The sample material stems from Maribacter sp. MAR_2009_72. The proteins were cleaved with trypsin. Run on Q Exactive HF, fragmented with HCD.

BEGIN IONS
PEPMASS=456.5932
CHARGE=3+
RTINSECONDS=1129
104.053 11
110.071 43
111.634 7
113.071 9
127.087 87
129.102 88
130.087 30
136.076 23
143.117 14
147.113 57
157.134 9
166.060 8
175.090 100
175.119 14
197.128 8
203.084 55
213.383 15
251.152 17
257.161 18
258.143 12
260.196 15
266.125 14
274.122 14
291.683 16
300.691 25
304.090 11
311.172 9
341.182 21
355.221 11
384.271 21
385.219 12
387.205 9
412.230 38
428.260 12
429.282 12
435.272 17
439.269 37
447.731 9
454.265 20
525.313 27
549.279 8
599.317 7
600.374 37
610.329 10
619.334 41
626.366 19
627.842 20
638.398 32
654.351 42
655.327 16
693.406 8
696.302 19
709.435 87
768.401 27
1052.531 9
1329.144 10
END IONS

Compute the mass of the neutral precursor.
1366.758 Da, which is the difference m/z − 1.00728 multiplied by 3.

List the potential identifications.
{"IDRPTANPDKIK": "99%"}

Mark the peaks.
147.113 y1 | 260.196 y2 | 600.374 y5 | 300.691 y5++ | 627.842 y11++ | 385.219 b3 | 654.351 b6 | 768.401 b7 | 129.102 y1-H2O | 130.087 y1-NH3 | 291.683 y5-H2O++ | 619.334 y11-NH3++ | 341.182 int(PDK) | 454.265 int(PDKI)
Looks chimeric with: AMALIHQK, charge 2, m/z 456.26; its peaks: 203.084 b2 | 274.122 b3 | 387.205 b4 | 412.230 y3 | 525.313 y4 | 638.398 y5 | 709.435 y6